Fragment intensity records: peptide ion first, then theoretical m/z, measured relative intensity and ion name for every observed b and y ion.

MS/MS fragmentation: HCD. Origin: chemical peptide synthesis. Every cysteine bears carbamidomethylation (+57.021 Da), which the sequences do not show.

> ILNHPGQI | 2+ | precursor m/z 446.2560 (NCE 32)
132.102   30 [y(1)], 227.175   20 [b(2)], 260.160   6 [y(2)], 317.182   6 [y(3)], 341.218   5 [b(3)], 414.235   100 [y(4)], 478.277   17 [b(4)], 551.294   15 [y(5)], 632.352   11 [b(6)], 665.337   62 [y(6)]
760.410   30 [b(7)], 778.421   65 [y(7)]

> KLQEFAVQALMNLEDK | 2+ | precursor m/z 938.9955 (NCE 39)
147.113   100 [y(1)], 242.186   31 [b(2)], 262.140   85 [y(2)], 391.182   40 [y(3)], 504.266   46 [y(4)], 508.282   41 [b(9)^2], 618.309   56 [y(5)], 717.393   43 [b(6)], 749.350   61 [y(6)], 816.461   42 [b(7)]
862.434   33 [y(7)], 1015.557   34 [b(9)], 1378.703   25 [y(12)]

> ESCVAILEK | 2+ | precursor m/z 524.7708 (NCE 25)
147.113   12 [y(1)], 217.082   7 [b(2)], 276.155   16 [y(2)], 287.184   1 [y(5)^2], 336.718   1 [y(6)^2], 377.113   5 [b(3)], 389.239   49 [y(3)], 416.733   27 [y(7)^2], 460.250   6 [y(8)^2], 476.181   1 [b(4)]
502.324   29 [y(4)], 547.218   2 [b(5)], 573.361   100 [y(5)], 660.302   1 [b(6)], 672.429   32 [y(6)], 773.386   1 [b(7)], 832.460   15 [y(7)], 902.429   1 [b(8)], 919.492   3 [y(8)]

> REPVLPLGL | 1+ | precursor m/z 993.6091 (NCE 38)
189.123   4 [y(2)], 286.151   93 [b(2)], 302.207   16 [y(3)], 383.204   6 [b(3)], 399.260   100 [y(4)], 482.272   31 [b(4)], 512.344   23 [y(5)], 595.356   37 [b(5)], 708.465   6 [y(7)], 805.493   7 [b(7)]
862.515   11 [b(8)]

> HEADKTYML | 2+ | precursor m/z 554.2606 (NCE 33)
132.102   14 [y(1)], 263.142   36 [y(2)], 267.109   100 [b(2)], 338.146   7 [b(3)], 341.661   14 [b(6)^2], 423.193   34 [b(7)^2], 453.173   21 [b(4)], 488.713   18 [b(8)^2], 581.268   28 [b(5)], 682.315   21 [b(6)]
841.412   15 [y(7)], 845.379   15 [b(7)], 970.455   9 [y(8)]

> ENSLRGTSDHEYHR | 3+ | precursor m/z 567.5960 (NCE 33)
175.119   65 [y(1)], 244.093   4 [b(2)], 312.178   17 [y(2)], 371.175   88 [y(5)^2], 428.688   4 [y(6)^2], 472.204   7 [y(7)^2], 475.241   81 [y(3)], 549.252   34 [b(10)^2], 551.239   15 [y(9)^2], 604.284   100 [y(4)]
613.773   39 [b(11)^2], 629.290   4 [y(10)^2], 685.832   11 [y(11)^2], 695.305   8 [b(12)^2], 729.348   45 [y(12)^2], 741.343   29 [y(5)], 758.379   3 [b(7)], 763.835   13 [b(13)^2], 786.369   32 [y(13)^2], 845.411   3 [b(8)]
856.370   7 [y(6)], 943.402   19 [y(7)], 960.438   84 [b(9)]

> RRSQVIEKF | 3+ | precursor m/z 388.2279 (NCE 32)
157.108   1 [b(2)^2], 166.086   58 [y(1)], 200.624   1 [b(3)^2], 264.654   12 [b(4)^2], 294.181   7 [y(2)], 313.210   2 [b(2)], 314.188   34 [b(5)^2], 370.730   42 [b(6)^2], 382.221   8 [y(6)^2], 400.242   4 [b(3)]
423.224   2 [y(3)], 435.251   100 [b(7)^2], 499.299   73 [b(8)^2], 528.300   2 [b(4)], 536.308   2 [y(4)], 627.369   8 [b(5)], 740.453   3 [b(6)], 869.495   4 [b(7)]

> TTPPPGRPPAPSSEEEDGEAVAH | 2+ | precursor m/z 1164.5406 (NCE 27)
156.077   11 [y(1)], 227.114   11 [y(2)], 326.182   3 [y(3)], 397.219   3 [y(4)], 583.283   8 [y(6)], 698.310   1 [y(7)], 707.383   1 [b(7)], 966.435   1 [b(19)^2], 966.440   1 [y(19)^2], 972.526   1 [b(10)]
1001.953   1 [b(20)^2], 1014.966   4 [y(20)^2], 1051.487   4 [b(21)^2], 1063.493   100 [y(21)^2], 1087.006   11 [b(22)^2], 1621.698   1 [y(16)], 1745.798   5 [b(17)], 1931.862   1 [b(19)], 1931.873   1 [y(19)]

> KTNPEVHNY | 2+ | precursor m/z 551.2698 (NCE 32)
182.081   9 [y(1)], 230.150   17 [b(2)], 296.124   40 [y(2)], 344.193   16 [b(3)], 379.677   10 [y(6)^2], 403.711   64 [b(7)^2], 433.183   89 [y(3)], 436.698   2 [y(7)^2], 460.733   72 [b(8)^2], 532.251   29 [y(4)]
570.288   13 [b(5)], 661.294   6 [y(5)], 669.357   58 [b(6)], 758.347   100 [y(6)], 806.416   57 [b(7)], 872.390   41 [y(7)], 920.458   4 [b(8)], 973.437   46 [y(8)]

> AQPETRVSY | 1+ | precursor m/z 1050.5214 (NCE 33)
200.103   14 [b(2)], 524.283   5 [y(4)], 527.246   7 [b(5)], 625.330   100 [y(5)], 683.347   37 [b(6)], 782.416   8 [b(7)], 851.426   28 [y(7)], 869.448   18 [b(8)]

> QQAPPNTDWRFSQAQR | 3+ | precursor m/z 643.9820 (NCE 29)
175.119   14 [y(1)], 257.124   11 [b(2)], 328.162   5 [b(3)], 539.781   66 [y(8)^2], 597.294   3 [y(9)^2], 647.818   6 [y(10)^2], 704.839   6 [y(11)^2], 736.374   5 [y(6)], 737.358   2 [b(7)], 753.366   56 [y(12)^2]
801.892   100 [y(13)^2], 837.411   59 [y(14)^2]